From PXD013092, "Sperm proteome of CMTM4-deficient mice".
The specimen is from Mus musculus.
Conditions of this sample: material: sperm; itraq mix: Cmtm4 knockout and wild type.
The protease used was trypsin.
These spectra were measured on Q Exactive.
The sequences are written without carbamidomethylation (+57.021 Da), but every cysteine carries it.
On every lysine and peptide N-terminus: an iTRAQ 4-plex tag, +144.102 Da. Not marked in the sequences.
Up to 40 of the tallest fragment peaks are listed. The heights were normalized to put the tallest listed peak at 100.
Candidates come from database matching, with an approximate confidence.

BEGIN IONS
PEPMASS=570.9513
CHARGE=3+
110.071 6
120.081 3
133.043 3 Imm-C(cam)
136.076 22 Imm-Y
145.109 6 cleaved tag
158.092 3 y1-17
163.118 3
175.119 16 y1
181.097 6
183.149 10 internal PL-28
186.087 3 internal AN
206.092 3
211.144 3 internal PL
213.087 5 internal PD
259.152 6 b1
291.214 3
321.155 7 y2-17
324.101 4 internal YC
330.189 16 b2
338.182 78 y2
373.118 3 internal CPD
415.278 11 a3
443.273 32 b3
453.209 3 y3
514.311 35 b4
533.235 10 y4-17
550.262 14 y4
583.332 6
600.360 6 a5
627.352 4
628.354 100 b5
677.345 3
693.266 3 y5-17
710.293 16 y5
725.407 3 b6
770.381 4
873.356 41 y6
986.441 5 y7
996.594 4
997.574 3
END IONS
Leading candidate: NALANPLYCPDYR [confident, 99%]
PTMs: only the fixed ones
Elemental formula: C73[13C]3H115N20[15N]O22S
Precursor mass error: +0.2 ppm
Measured neutral mass: 1709.832 Da